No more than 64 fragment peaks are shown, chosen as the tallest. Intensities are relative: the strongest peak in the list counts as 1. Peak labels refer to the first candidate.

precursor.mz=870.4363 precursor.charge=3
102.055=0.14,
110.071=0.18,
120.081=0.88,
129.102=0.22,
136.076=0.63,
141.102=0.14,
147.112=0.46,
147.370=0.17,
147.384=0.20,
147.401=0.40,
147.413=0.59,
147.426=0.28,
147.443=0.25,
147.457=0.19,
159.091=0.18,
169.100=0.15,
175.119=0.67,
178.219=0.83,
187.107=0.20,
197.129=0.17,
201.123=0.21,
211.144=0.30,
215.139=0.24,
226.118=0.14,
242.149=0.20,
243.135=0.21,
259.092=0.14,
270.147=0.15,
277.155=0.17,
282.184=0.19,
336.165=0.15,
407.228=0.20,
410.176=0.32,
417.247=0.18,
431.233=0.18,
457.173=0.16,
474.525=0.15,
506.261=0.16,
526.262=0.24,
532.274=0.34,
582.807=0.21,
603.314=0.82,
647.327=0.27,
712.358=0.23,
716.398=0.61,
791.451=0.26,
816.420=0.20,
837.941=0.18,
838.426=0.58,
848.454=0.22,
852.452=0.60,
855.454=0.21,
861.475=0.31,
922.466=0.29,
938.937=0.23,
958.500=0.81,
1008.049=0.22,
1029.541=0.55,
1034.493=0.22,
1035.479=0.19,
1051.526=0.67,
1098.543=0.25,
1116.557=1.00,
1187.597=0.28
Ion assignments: 175.119 -> y1 +R, 417.247 -> y3 +LE, 532.274 -> y4 +D, 603.314 -> y5 +A, 716.398 -> y6 +I, 958.500 -> y8 +NQ, 1029.541 -> y9 +A, 1116.557 -> y10 +S, 1187.597 -> y11 +A, 922.466 -> b8, 1051.526 -> b9 +E, 526.262 -> b9^2, 582.807 -> b10^2 +L, 647.327 -> b11^2 +E, 506.261 -> y9-H2O^2, 1098.543 -> y10-H2O, 1034.493 -> b9-NH3, 938.937 -> b17-NH3^2, 102.055 -> immonium E, 110.071 -> immonium H, 1035.479 -> b9-NH3 isotope
Peptide matches:
  QHLQSSLQELEEASANQIADLER, fairly confident
Precursor mass error: +5.4 ppm; Measured neutral mass: 2608.287 Da; Residues whose order the peaks leave open: Q1-Q8, N16-Q17, L21-E22

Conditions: The sample: run type: standard; material: synthetic tryptic peptide pool. The mass spectrometer used was Orbitrap Fusion ETD, with HCD as the fragmentation method. These are synthetic peptides, not a digest.